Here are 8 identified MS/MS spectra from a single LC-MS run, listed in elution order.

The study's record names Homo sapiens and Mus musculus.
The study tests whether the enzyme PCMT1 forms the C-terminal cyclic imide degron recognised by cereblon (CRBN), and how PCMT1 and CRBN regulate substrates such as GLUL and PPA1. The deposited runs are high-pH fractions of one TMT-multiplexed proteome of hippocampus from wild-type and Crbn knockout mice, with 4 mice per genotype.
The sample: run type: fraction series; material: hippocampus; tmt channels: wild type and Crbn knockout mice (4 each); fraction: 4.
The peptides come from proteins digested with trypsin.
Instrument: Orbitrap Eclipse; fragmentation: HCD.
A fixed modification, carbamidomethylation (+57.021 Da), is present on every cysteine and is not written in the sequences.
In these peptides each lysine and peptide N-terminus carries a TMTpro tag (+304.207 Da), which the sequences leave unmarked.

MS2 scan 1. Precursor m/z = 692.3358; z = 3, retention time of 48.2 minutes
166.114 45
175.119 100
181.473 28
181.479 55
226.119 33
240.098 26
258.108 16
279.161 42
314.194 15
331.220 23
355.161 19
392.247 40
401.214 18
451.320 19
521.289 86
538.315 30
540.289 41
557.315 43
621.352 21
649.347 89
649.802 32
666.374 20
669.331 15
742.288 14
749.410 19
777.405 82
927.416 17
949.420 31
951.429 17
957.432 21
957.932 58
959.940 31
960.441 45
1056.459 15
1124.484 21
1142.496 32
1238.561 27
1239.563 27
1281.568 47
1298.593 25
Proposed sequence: SEQQPQEEEEPERR
Est. probability: 99%
Also possible: none close
PTMs: only the fixed ones | Calculated monoisotopic mass: 2073.9888 Da | Intensity explained: 65% | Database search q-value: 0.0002 | Order not shown by the fragments: P5-E10, P11-E12
Identified fragments:
| m/z | ion |
|---|---|
| 175.12 | y1 |
| 331.22 | y2 |
| 166.11 | y2^2 |
| 557.32 | y4 |
| 279.16 | y4^2 |
| 1298.59 | y10 |
| 649.80 | y10^2 |
| 392.25 | b1 |
| 521.29 | b2 |
| 649.35 | b3 |
| 777.41 | b4 |
| 314.19 | y2-NH3 |
| 540.29 | y4-NH3 |
| 669.33 | y5-NH3 |
| 927.42 | y7-NH3 |
| 1056.46 | y8-NH3 |
| 1281.57 | y10-NH3 |
| 621.35 | a3 |
| 749.41 | a4 |
| 226.12 | internal QP |
| 240.10 | internal EQ-H2O |
| 258.11 | internal EQ |
| 355.16 | internal PQE |
| 742.29 | internal PQEEEE |

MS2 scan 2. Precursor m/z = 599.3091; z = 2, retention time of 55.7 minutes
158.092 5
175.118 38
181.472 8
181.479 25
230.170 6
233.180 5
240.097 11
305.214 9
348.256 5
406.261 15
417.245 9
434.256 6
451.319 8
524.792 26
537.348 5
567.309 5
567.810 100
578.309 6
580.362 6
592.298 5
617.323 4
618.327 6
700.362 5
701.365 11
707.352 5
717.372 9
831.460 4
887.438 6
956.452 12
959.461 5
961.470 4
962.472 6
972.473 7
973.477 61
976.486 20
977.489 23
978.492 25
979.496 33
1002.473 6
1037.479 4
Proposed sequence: EM[Oxidation]AELER
Est. probability: 85%
Also possible: none close
PTMs: oxidation on M2 | Calculated monoisotopic mass: 1196.6032 Da | Intensity explained: 19% | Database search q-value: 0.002 | Order not shown by the fragments: A3-E4, L5-E6
Identified fragments:
| m/z | ion |
|---|---|
| 175.12 | y1 |
| 417.25 | y3 |
| 617.32 | y5 |
| 434.26 | b1 |
| 158.09 | y1-NH3 |
| 700.36 | y6-CH4SO |
| 717.37 | b4-CH4SO |
| 406.26 | a1 |
| 567.31 | precursor-CH4SO^2 |
| 305.21 | tag ion |

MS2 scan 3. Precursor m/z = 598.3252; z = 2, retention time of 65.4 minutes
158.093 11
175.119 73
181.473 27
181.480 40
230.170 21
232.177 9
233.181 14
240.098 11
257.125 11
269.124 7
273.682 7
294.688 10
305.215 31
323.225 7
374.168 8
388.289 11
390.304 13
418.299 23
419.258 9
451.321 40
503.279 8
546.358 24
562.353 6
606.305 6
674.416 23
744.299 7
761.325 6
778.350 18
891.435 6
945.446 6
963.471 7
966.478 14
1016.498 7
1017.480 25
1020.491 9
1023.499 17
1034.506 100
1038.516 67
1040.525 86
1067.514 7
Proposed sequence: LQQMSER
Est. probability: 95%
Also possible: none close
PTMs: only the fixed ones | Calculated monoisotopic mass: 1194.6351 Da | Intensity explained: 28% | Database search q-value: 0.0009 | Order not shown by the fragments: M4-E6
Identified fragments:
| m/z | ion |
|---|---|
| 175.12 | y1 |
| 778.35 | y6 |
| 418.30 | b1 |
| 546.36 | b2 |
| 674.42 | b3 |
| 158.09 | y1-NH3 |
| 374.17 | y3-NH3 |
| 761.33 | y6-NH3 |
| 390.30 | a1 |
| 305.22 | tag ion |

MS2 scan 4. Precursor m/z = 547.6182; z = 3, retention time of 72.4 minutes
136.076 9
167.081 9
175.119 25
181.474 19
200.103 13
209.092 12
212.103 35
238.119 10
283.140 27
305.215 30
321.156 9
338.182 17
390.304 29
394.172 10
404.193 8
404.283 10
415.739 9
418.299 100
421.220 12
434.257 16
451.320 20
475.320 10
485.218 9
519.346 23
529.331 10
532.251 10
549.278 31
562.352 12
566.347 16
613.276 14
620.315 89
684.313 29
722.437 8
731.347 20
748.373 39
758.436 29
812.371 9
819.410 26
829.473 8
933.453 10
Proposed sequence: LEPNAQAQM[Oxidation]YR
Est. probability: 99%
Also possible: none close
PTMs: oxidation on M9 | Calculated monoisotopic mass: 1639.8313 Da | Intensity explained: 70% | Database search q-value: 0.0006 | Order not shown by the fragments: E2-N4
Identified fragments:
| m/z | ion |
|---|---|
| 175.12 | y1 |
| 338.18 | y2 |
| 485.22 | y3 |
| 613.28 | y4 |
| 684.31 | y5 |
| 812.37 | y6 |
| 418.30 | b1 |
| 758.44 | b4 |
| 829.47 | b5 |
| 321.16 | y2-NH3 |
| 421.22 | y3-CH4SO |
| 549.28 | y4-CH4SO |
| 620.32 | y5-CH4SO |
| 748.37 | y6-CH4SO |
| 819.41 | y7-CH4SO |
| 933.45 | y8-CH4SO |
| 529.33 | b2-H2O |
| 390.30 | a1 |
| 519.35 | a2 |
| 283.14 | internal PNA |
| 136.08 | imm(Y) |
| 305.22 | tag ion |

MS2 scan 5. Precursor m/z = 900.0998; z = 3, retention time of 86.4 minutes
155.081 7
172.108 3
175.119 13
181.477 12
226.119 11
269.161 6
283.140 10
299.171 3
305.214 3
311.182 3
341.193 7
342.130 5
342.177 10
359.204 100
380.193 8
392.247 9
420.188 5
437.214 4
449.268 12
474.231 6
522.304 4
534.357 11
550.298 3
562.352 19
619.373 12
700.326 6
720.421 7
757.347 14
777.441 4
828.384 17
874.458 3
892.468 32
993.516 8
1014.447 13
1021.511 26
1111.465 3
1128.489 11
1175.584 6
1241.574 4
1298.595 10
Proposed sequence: SGIGTGDEPGPQGLNGEAGPEDPSR
Est. probability: 99%
Also possible: none close
PTMs: only the fixed ones | Calculated monoisotopic mass: 2697.2803 Da | Intensity explained: 93% | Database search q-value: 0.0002 | Order not shown by the fragments: P9-G10, P11-Q12, G16-E17, P20-E21, P23-S24
Identified fragments:
| m/z | ion |
|---|---|
| 175.12 | y1 |
| 359.20 | y3 |
| 474.23 | y4 |
| 700.33 | y6 |
| 757.35 | y7 |
| 828.38 | y8 |
| 1014.45 | y10 |
| 1128.49 | y11 |
| 1241.57 | y12 |
| 1298.60 | y13 |
| 392.25 | b1 |
| 449.27 | b2 |
| 562.35 | b3 |
| 619.37 | b4 |
| 720.42 | b5 |
| 777.44 | b6 |
| 892.47 | b7 |
| 1021.51 | b8 |
| 1175.58 | b10 |
| 341.19 | y3-H2O |
| 342.18 | y3-NH3 |
| 1111.47 | y11-NH3 |
| 874.46 | b7-H2O |
| 534.36 | a3 |
| 993.52 | a8 |
| 155.08 | internal PG |
| 226.12 | internal PQ |
| 283.14 | internal GPQ |
| 299.17 | internal QGL |
| 342.13 | internal DEP |
| 380.19 | internal PGPQ |
| 437.21 | internal PGPQG |
| 550.30 | internal PGPQGL |
| 305.21 | tag ion |

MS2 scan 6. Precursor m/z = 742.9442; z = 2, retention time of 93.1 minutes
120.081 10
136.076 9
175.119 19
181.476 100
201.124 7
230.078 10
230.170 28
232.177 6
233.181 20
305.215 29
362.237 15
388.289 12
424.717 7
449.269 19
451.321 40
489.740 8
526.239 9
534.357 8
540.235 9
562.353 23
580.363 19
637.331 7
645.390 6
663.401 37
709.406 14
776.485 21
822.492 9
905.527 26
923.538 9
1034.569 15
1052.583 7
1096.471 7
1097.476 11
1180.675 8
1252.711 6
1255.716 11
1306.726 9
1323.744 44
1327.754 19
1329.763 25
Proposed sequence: GSLTLEEK
Est. probability: 99%
Also possible: none close
PTMs: only the fixed ones | Calculated monoisotopic mass: 1483.8743 Da | Intensity explained: 42% | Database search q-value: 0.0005 | Order not shown by the fragments: none
Identified fragments:
| m/z | ion |
|---|---|
| 451.32 | y1 |
| 580.36 | y2 |
| 709.41 | y3 |
| 822.49 | y4 |
| 923.54 | y5 |
| 362.24 | b1 |
| 449.27 | b2 |
| 562.35 | b3 |
| 663.40 | b4 |
| 776.49 | b5 |
| 905.53 | b6 |
| 1034.57 | b7 |
| 645.39 | b4-H2O |
| 534.36 | a3 |
| 305.22 | tag ion |

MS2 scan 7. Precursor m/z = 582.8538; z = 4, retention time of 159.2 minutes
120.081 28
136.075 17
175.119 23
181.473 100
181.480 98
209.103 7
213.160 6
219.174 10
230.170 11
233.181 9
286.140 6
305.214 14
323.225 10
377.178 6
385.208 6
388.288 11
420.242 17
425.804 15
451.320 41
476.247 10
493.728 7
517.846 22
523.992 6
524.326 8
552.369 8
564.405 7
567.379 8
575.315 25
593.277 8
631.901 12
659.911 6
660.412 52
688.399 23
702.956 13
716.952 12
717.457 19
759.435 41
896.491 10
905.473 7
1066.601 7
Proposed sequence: KLPSVEGLHAIVVSDR
Est. probability: 99%
Also possible: none close
PTMs: only the fixed ones | Calculated monoisotopic mass: 2327.3822 Da | Intensity explained: 43% | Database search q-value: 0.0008 | Order not shown by the fragments: K1-L2, P3-S4, S14-D15
Identified fragments:
| m/z | ion |
|---|---|
| 175.12 | y1 |
| 377.18 | y3 |
| 476.25 | y4 |
| 575.32 | y5 |
| 688.40 | y6 |
| 759.44 | y7 |
| 896.49 | y8 |
| 1066.60 | y10 |
| 425.80 | b2^2 |
| 517.85 | b4^2 |
| 567.38 | b5^2 |
| 631.90 | b6^2 |
| 660.41 | b7^2 |
| 716.95 | b8^2 |
| 523.99 | b9^3 |
| 286.14 | internal VEG |
| 305.21 | tag ion |
| 524.33 | b9^3 iso1 |
| 717.46 | b8^2 iso1 |

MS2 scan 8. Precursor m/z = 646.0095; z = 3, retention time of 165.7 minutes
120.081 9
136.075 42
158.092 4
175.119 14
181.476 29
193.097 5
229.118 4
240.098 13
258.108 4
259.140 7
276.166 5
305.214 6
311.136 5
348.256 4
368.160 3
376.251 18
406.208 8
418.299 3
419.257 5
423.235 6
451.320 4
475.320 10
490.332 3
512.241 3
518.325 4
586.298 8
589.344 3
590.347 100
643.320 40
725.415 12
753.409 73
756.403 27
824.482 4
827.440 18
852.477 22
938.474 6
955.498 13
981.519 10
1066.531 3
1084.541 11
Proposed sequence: AVDYVEQALGYFTR
Est. probability: 99%
Also possible: none close
PTMs: only the fixed ones | Calculated monoisotopic mass: 1935.0063 Da | Intensity explained: 89% | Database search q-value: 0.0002 | Order not shown by the fragments: none
Identified fragments:
| m/z | ion |
|---|---|
| 175.12 | y1 |
| 276.17 | y2 |
| 423.24 | y3 |
| 586.30 | y4 |
| 643.32 | y5 |
| 756.40 | y6 |
| 827.44 | y7 |
| 955.50 | y8 |
| 1084.54 | y9 |
| 376.25 | b1 |
| 475.32 | b2 |
| 590.35 | b3 |
| 753.41 | b4 |
| 852.48 | b5 |
| 981.52 | b6 |
| 158.09 | y1-NH3 |
| 259.14 | y2-NH3 |
| 406.21 | y3-NH3 |
| 938.47 | y8-NH3 |
| 1066.53 | y9-H2O |
| 348.26 | a1 |
| 725.42 | a4 |
| 824.48 | a5 |
| 229.12 | internal VE |
| 240.10 | internal EQ-H2O |
| 258.11 | internal EQ |
| 368.16 | internal GYF |
| 120.08 | imm(F) |
| 136.08 | imm(Y) |
| 305.21 | tag ion |